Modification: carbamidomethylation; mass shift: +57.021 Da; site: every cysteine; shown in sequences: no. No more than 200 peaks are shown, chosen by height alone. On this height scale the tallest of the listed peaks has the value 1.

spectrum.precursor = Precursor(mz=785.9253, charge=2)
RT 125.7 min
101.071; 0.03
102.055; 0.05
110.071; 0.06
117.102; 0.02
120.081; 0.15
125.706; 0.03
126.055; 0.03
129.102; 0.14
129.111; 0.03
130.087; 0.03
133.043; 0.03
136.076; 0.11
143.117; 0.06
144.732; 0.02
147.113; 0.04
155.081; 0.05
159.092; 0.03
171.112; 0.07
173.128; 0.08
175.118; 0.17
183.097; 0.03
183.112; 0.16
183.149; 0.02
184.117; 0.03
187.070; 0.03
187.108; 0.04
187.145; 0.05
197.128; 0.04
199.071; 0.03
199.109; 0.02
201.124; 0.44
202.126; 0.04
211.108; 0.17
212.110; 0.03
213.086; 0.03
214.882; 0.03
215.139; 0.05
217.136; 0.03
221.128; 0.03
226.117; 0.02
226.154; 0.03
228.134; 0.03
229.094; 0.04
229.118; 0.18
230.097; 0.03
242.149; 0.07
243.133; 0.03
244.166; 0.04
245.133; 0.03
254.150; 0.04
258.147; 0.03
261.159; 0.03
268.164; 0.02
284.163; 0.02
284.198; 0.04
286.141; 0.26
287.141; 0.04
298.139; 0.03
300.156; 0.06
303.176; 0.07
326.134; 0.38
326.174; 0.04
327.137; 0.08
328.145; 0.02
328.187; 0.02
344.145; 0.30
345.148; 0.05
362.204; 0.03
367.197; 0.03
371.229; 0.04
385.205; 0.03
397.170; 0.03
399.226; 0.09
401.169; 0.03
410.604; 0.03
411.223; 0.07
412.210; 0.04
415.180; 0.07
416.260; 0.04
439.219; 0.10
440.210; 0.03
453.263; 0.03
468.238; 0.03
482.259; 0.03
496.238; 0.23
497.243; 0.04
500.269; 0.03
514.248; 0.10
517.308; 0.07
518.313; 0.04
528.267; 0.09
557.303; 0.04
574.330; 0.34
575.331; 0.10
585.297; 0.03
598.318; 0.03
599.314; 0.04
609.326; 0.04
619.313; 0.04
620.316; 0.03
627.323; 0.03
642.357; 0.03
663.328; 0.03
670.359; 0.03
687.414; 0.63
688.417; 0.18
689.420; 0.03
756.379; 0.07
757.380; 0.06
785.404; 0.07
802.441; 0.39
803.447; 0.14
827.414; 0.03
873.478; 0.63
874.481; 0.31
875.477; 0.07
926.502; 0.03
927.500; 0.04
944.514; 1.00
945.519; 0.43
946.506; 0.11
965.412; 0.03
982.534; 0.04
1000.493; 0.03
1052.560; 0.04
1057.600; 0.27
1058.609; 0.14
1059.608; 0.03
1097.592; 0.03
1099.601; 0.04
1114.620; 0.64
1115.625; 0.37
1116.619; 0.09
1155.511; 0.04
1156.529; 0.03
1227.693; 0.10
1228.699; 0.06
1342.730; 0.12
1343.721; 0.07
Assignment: EVDLGLAADLGTLQR [almost certain]
PTMs: none | Calculated monoisotopic mass: 1569.8362 Da | Mass error: -0.1 ppm | Matched intensity: 75% | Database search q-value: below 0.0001 | From protein: Delta(3,5)-Delta(2,4)-dienoyl-CoA isomerase, mitochondrial (DPMN_089060, A0A9D4KV90) | Position in protein: 175-189 | Neutral mass: 1569.836 Da
Ions assigned:
101.071  Q immonium
102.055  a1
143.117  int LG-CO
171.112  int LG
175.118  y1
187.070  int AD
187.145  int TL-CO
197.128  int TL-H2O
201.124  a2
202.126  a2+i
211.108  b2-H2O
212.110  b2-H2O+i
215.139  int TL
229.118  b2
242.149  int LQ
284.198  int LGL
286.141  int DLG
287.141  int DLG+i
300.156  int ADL
303.176  y2
326.134  b3-H2O
327.137  b3-H2O+i
328.187  int VDL
344.145  b3
345.148  b3+i
385.205  int VDLG
399.226  int DLGL
416.260  y3
439.219  b4-H2O
496.238  b5-H2O
497.243  b5-H2O+i
514.248  b5
517.308  y4
518.313  y4+i
557.303  y5-NH3
574.330  y5
575.331  y5+i
609.326  b6-H2O
687.414  y6
688.417  y6+i
689.420  y6+2i
802.441  y7
803.447  y7+i
873.478  y8
874.481  y8+i
875.477  y8+2i
926.502  y9-H2O
944.514  y9
945.519  y9+i
1057.600  y10
1058.609  y10+i
1059.608  y10+2i
1097.592  y11-NH3
1114.620  y11
1115.625  y11+i
1116.619  y11+2i
1227.693  y12
1228.699  y12+i
1342.730  y13
1343.721  y13+i

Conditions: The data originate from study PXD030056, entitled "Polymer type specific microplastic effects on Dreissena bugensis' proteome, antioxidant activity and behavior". Organism: Dreissena rostriformis bugensis. Sample conditions: material: digestive gland. Protease used: trypsin. Tandem mass spectra were obtained on Q Exactive HF-X.